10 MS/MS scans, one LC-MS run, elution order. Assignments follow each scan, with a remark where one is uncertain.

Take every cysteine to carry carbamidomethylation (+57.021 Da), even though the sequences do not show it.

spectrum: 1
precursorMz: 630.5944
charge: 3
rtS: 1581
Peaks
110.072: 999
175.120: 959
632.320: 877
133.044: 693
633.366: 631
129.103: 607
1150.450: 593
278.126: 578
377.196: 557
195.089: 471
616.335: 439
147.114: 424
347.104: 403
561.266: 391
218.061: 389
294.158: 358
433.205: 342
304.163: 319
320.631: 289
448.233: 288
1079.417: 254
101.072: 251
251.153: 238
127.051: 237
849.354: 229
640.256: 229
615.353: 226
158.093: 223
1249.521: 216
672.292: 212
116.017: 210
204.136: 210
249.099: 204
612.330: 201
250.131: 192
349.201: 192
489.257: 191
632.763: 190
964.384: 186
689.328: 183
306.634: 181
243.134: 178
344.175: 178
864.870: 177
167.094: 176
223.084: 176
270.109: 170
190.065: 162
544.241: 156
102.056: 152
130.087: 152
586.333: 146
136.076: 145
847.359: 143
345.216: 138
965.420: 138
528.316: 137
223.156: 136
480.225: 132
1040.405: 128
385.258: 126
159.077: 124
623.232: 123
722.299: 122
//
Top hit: CGEVGHVADDCQQEER with an M+1 precursor 99%
Fragment assignments: 101.072 -> Imm-Q, 102.056 -> Imm-E, 110.072 -> Imm-H, 133.044 -> a1, 158.093 -> y1-NH3, 167.094 -> GH-CO internal, 175.120 -> y1, 190.065 -> a2, 195.089 -> GH internal, 218.061 -> b2, 294.158 -> VGH internal, 304.163 -> y2, 320.631 -> b6^2+, 347.104 -> b3, 433.205 -> y3, 544.241 -> y4-NH3, 561.266 -> y4, 640.256 -> b6, 672.292 -> y5-NH3, 689.328 -> y5, 722.299 -> y12^2+, 849.354 -> y6, 864.870 -> y15^2+, 964.384 -> y7, 1040.405 -> b10, 1079.417 -> y8, 1150.450 -> y9, 1249.521 -> y10

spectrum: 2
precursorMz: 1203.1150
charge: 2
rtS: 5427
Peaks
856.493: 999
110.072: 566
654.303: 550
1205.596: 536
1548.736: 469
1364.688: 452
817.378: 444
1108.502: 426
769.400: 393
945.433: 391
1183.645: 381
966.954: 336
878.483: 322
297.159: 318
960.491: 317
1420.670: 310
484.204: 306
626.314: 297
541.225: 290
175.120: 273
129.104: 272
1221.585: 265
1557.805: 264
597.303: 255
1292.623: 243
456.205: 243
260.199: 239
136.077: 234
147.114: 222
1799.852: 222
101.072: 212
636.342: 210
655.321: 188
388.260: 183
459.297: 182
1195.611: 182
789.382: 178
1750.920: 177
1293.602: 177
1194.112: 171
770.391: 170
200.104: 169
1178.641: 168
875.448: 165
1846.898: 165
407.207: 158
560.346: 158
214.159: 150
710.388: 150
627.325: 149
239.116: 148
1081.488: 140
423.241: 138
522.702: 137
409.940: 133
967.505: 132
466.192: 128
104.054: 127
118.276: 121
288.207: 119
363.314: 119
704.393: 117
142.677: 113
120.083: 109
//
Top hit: GGMTHGLYQYLAQQPAQTAQIK with an M+1 precursor 99%
Fragment assignments: 101.072 -> Imm-Q, 104.054 -> Imm-M, 110.072 -> Imm-H, 129.104 -> y1-H2O, 136.077 -> Imm-Y, 147.114 -> y1, 200.104 -> AQ internal, 239.116 -> TH internal, 260.199 -> y2, 297.159 -> QPA internal, 388.260 -> y3, 456.205 -> a5, 459.297 -> y4, 466.192 -> b5-H2O, 484.204 -> b5, 541.225 -> b6, 560.346 -> y5, 597.303 -> PAQTAQ internal, 626.314 -> a7, 654.303 -> b7, 789.382 -> a8, 817.378 -> b8, 856.493 -> y8, 945.433 -> b9, 1108.502 -> b10, 1183.645 -> y11, 1194.112 -> parent-NH3^2+, 1221.585 -> b11, 1292.623 -> b12, 1420.670 -> b13, 1548.736 -> b14, 1750.920 -> y15

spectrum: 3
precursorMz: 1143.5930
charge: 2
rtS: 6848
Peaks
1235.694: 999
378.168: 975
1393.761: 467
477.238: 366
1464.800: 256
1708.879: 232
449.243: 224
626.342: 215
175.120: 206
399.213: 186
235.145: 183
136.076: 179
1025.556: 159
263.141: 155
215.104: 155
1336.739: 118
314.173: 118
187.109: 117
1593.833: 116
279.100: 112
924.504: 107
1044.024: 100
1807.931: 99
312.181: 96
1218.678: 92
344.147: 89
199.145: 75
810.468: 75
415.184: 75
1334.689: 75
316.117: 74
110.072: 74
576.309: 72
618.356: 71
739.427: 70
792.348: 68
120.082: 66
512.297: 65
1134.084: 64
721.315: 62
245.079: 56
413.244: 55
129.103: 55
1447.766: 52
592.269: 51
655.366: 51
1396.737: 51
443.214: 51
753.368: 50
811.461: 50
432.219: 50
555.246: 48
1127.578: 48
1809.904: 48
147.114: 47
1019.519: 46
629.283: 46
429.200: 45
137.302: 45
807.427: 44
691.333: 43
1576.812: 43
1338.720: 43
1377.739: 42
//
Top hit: VYDVVDEAGTPLTNAINLSHR with an M+2 precursor 99%
Fragment assignments: 110.072 -> Imm-H, 136.076 -> Imm-Y, 175.120 -> y1, 187.109 -> DV-CO internal, 199.145 -> VV internal, 215.104 -> DV internal, 235.145 -> a2, 245.079 -> DE internal, 263.141 -> b2, 279.100 -> YD internal, 312.181 -> y2, 314.173 -> DVV internal, 316.117 -> DEA internal, 344.147 -> VDE internal, 378.168 -> b3, 399.213 -> y3, 413.244 -> TPLT internal, 415.184 -> VDEA internal, 429.200 -> DVVD internal, 443.214 -> VVDE internal, 449.243 -> a4, 477.238 -> b4, 512.297 -> y4, 576.309 -> b5, 618.356 -> y11^2+, 626.342 -> y5, 691.333 -> b6, 739.427 -> y6, 810.468 -> y7, 924.504 -> y8, 1025.556 -> y9, 1134.084 -> parent-NH3^2+, 1218.678 -> y11-NH3, 1235.694 -> y11, 1336.739 -> y12, 1393.761 -> y13, 1447.766 -> y14-NH3, 1464.800 -> y14, 1576.812 -> y15-NH3, 1593.833 -> y15, 1708.879 -> y16, 1807.931 -> y17

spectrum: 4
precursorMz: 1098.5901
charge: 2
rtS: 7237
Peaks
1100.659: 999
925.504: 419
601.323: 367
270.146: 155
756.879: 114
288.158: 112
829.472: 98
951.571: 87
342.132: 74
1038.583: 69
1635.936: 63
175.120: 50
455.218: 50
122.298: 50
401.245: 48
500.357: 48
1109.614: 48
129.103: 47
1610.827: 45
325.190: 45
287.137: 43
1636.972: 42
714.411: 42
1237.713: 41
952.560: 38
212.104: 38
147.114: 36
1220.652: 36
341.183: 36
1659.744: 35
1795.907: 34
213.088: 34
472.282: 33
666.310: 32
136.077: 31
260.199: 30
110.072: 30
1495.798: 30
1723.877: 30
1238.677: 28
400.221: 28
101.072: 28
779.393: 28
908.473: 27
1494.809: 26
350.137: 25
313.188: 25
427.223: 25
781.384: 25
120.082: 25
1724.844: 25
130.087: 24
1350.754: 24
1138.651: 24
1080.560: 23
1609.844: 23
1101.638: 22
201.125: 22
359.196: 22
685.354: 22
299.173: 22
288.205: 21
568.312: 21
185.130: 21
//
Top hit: SSIIANN(deam)GSIQALPNIPDEIK with an M+1 precursor 80%; SSIIANNGSIQ(deam)ALPNIPDEIK with an M+1 precursor 10%
Fragment assignments for the leading candidate: 101.072 -> Imm-Q, 129.103 -> y1-H2O, 130.087 -> y1-NH3, 147.114 -> y1, 260.199 -> y2, 270.146 -> b3-H2O, 288.158 -> b3, 299.173 -> IAN internal, 313.188 -> IQA internal, 325.190 -> LPN internal, 342.132 -> PDE internal, 400.221 -> SIQA internal, 401.245 -> b4, 455.218 -> IPDE internal, 472.282 -> b5, 568.312 -> b6-H2O, 601.323 -> y5, 666.310 -> PNIPDE internal, 714.411 -> y6, 908.473 -> y8-NH3, 925.504 -> y8, 1038.583 -> y9, 1109.614 -> y10, 1220.652 -> y11-NH3, 1350.754 -> y12, 1494.809 -> y14, 1609.844 -> y15, 1723.877 -> y16

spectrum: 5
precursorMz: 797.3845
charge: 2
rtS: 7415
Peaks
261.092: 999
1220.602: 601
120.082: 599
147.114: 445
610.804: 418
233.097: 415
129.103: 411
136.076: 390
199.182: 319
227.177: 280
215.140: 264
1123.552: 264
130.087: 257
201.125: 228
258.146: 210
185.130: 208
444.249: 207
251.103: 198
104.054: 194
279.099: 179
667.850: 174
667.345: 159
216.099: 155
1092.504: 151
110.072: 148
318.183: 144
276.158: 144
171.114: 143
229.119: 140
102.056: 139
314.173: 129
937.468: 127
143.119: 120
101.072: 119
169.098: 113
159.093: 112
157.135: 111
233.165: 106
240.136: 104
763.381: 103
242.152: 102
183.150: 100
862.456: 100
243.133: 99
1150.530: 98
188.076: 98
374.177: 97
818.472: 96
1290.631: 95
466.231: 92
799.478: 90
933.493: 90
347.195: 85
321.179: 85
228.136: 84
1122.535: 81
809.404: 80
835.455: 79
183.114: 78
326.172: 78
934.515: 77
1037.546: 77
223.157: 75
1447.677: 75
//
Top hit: MELPWQELTPAEK, carrying a sodium ion in place of a proton (+21.982 Da) at an undetermined site 90%
Fragment assignments: 101.072 -> Imm-Q, 102.056 -> Imm-E, 104.054 -> Imm-M, 129.103 -> y1-H2O, 130.087 -> y1-NH3, 147.114 -> y1, 159.093 -> Imm-W, 169.098 -> PA internal, 215.140 -> LT internal, 233.097 -> a2, 258.146 -> y2-H2O, 261.092 -> b2, 276.158 -> y2, 321.179 -> y6-NH3^2+, 347.195 -> y3, 374.177 -> b3, 444.249 -> y4, 610.804 -> y10^2+, 667.345 -> y11^2+, 667.850 -> y11^2+ isotope, 809.404 -> y7, 937.468 -> y8, 1122.535 -> a9, 1123.552 -> y9, 1150.530 -> b9, 1220.602 -> y10, 1447.677 -> b12

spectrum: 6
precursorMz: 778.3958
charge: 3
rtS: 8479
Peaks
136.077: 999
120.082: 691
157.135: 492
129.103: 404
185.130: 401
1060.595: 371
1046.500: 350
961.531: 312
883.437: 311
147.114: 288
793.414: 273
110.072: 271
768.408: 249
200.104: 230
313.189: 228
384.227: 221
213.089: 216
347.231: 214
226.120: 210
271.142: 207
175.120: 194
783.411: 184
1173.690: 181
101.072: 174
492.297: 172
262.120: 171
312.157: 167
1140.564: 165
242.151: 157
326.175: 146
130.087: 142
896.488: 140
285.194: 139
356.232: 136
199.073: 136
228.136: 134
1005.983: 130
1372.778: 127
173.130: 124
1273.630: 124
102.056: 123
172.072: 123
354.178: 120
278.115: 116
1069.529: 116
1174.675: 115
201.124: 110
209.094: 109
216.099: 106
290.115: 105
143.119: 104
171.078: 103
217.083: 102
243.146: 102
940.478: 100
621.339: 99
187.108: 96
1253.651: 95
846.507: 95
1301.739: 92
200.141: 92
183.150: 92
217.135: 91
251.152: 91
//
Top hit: NKPDISQIYNLYDFEFVAR with an M+1 precursor 99%
Fragment assignments: 101.072 -> Imm-Q, 102.056 -> Imm-E, 120.082 -> Imm-F, 136.077 -> Imm-Y, 175.120 -> y1, 226.120 -> b2-NH3, 243.146 -> b2, 326.175 -> PDI internal, 492.297 -> y4, 621.339 -> y5, 768.408 -> y6, 783.411 -> b7, 883.437 -> y7, 896.488 -> b8, 1046.500 -> y8, 1273.630 -> y10

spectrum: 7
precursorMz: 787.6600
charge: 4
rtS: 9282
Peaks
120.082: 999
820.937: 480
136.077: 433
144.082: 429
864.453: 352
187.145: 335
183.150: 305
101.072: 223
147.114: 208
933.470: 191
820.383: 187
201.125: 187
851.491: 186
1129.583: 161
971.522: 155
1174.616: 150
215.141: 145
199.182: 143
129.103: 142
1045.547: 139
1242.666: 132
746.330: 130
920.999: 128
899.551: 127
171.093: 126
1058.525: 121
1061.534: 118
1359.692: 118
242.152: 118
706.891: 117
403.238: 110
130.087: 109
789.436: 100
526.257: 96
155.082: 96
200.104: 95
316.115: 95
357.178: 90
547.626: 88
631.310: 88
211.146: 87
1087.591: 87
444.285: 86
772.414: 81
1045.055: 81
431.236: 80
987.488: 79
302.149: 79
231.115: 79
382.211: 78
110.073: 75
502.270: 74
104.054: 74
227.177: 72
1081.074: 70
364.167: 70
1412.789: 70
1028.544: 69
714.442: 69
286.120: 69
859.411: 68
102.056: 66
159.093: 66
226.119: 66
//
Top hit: YGPIAEDIQAFTLSPMGLLYDHNRPVTK with an M+1 precursor 99%
Fragment assignments: 101.072 -> Imm-Q, 102.056 -> Imm-E, 104.054 -> Imm-M, 110.073 -> Imm-H, 120.082 -> Imm-F, 129.103 -> y1-H2O, 130.087 -> y1-NH3, 136.077 -> Imm-Y, 147.114 -> y1, 155.082 -> GP internal, 183.150 -> PI-CO internal, 187.145 -> TL-CO internal, 199.182 -> LL-CO internal, 200.104 -> QA internal, 201.125 -> LS internal, 211.146 -> PI internal, 215.141 -> TL internal, 227.177 -> LL internal, 242.152 -> IQ internal, 316.115 -> AED internal, 357.178 -> DIQ internal, 403.238 -> a4, 431.236 -> b4, 444.285 -> y4, 502.270 -> b5, 526.257 -> PIAED internal, 547.626 -> y14^3+, 631.310 -> b6, 706.891 -> y12^2+, 772.414 -> y13^2+, 820.937 -> y14^2+, 851.491 -> y7, 864.453 -> y15^2+, 920.999 -> y16^2+, 971.522 -> y17^2+, 987.488 -> b9, 1045.055 -> y18^2+, 1045.547 -> y18^2+ isotope, 1058.525 -> b10, 1129.583 -> y9, 1242.666 -> y10, 1412.789 -> y12

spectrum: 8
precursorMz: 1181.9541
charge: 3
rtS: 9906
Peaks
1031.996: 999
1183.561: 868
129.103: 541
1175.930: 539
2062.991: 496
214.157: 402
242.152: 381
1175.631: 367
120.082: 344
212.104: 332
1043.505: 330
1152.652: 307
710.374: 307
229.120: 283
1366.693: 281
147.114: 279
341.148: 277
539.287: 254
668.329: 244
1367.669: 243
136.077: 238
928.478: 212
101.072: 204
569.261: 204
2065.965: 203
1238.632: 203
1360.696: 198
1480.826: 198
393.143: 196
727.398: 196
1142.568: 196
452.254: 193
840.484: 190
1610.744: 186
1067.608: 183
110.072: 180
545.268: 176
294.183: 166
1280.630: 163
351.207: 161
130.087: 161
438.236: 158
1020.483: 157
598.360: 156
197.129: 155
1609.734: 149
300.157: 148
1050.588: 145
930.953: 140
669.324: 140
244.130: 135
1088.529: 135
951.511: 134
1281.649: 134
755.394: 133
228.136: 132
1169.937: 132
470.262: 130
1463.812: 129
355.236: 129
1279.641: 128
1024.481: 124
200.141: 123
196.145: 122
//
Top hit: QILDKELQVVEAIPNELDQSHVDFLETSGFK with an M+2 precursor 90%; QILDKELQ(deam)VVEAIPNELDQSHVDFLETSGFK with an M+1 precursor 10%
Fragment assignments for the leading candidate: 101.072 -> a1, 110.072 -> Imm-H, 120.082 -> Imm-F, 129.103 -> y1-H2O, 130.087 -> y1-NH3, 147.114 -> y1, 200.141 -> QV-CO internal, 212.104 -> PN internal, 214.157 -> a2, 228.136 -> QV internal, 229.120 -> LD internal, 242.152 -> b2, 244.130 -> DK internal, 294.183 -> y2, 300.157 -> VEA internal, 341.148 -> PNE internal, 351.207 -> y3, 355.236 -> b3, 438.236 -> y4, 452.254 -> b4-H2O, 470.262 -> b4, 539.287 -> y5, 569.261 -> PNELD internal, 598.360 -> b5, 668.329 -> y6, 710.374 -> b6-NH3, 727.398 -> b6, 840.484 -> b7, 928.478 -> y8, 951.511 -> b8-NH3, 1031.996 -> y18^2+, 1043.505 -> y9, 1050.588 -> b9-NH3, 1067.608 -> b9, 1088.529 -> y19^2+, 1142.568 -> y10, 1279.641 -> y11, 1609.734 -> y14, 1610.744 -> y14 isotope, 2062.991 -> y18

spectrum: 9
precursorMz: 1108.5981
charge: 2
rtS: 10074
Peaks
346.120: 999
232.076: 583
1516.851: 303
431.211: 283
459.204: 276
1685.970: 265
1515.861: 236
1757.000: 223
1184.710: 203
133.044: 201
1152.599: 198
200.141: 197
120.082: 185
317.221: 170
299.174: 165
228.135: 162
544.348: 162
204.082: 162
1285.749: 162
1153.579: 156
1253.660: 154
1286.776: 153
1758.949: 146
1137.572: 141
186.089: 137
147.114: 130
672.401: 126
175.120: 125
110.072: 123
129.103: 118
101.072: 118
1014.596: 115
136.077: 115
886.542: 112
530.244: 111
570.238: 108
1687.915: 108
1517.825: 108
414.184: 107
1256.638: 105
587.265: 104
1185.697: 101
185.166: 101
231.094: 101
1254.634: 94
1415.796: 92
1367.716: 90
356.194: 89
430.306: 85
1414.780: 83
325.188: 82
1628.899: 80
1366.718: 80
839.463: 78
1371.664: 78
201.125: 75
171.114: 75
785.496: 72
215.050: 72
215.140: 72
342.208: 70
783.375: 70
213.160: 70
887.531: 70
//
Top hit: CANIAGLTETGLQTLQNLGIK with an M+1 precursor 99%
Fragment assignments: 101.072 -> Imm-Q, 129.103 -> y1-H2O, 133.044 -> a1, 147.114 -> y1, 171.114 -> GL internal, 186.089 -> AN internal, 200.141 -> NI-CO internal, 204.082 -> a2, 215.140 -> LT internal, 228.135 -> NI internal, 232.076 -> b2, 299.174 -> ANI internal, 317.221 -> y3, 346.120 -> b3, 356.194 -> LQN internal, 430.306 -> y4, 431.211 -> a4, 459.204 -> b4, 530.244 -> b5, 544.348 -> y5, 570.238 -> b6-NH3, 587.265 -> b6, 672.401 -> y6, 783.375 -> b8-H2O, 785.496 -> y7, 886.542 -> y8, 1014.596 -> y9, 1184.710 -> y11, 1285.749 -> y12, 1414.780 -> y13, 1515.861 -> y14, 1516.851 -> y14 isotope, 1685.970 -> y16, 1757.000 -> y17

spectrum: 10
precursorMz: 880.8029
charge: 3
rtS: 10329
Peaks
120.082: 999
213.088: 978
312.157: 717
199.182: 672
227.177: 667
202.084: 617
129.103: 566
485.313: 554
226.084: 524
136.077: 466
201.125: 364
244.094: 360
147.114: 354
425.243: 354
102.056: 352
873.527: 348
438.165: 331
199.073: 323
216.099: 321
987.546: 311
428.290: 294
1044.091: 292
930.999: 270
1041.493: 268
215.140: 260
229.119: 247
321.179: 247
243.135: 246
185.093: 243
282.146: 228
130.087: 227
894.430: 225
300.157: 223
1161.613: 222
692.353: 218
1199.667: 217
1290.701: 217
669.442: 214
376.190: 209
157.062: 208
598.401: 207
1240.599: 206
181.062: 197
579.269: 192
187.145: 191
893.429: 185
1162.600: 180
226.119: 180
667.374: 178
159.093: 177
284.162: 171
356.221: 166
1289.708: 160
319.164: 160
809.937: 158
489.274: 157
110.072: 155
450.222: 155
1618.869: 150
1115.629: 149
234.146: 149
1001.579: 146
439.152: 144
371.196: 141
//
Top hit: LLLDFPSYFENNANQGFALGPALK with an M+1 precursor 80%; LLLDFPSYFEN(deam)NANQGFALGPALK 5%
Fragment assignments for the leading candidate: 102.056 -> Imm-E, 120.082 -> Imm-F, 129.103 -> y1-H2O, 130.087 -> y1-NH3, 136.077 -> Imm-Y, 147.114 -> y1, 199.182 -> a2, 226.119 -> GPA internal, 227.177 -> b2, 376.190 -> LDF internal, 428.290 -> y4, 485.313 -> y5, 489.274 -> LLDF internal, 598.401 -> y6, 669.442 -> y7, 873.527 -> y9, 1001.579 -> y10, 1115.629 -> y11

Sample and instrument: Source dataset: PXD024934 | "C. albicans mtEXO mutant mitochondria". The biological source of the sample is Candida albicans. Sample details: material: isolated mitochondria; extract: FASP trypsin digest. The proteins had been digested by trypsin. Instrument: LTQ Orbitrap Elite; fragmentation: HCD.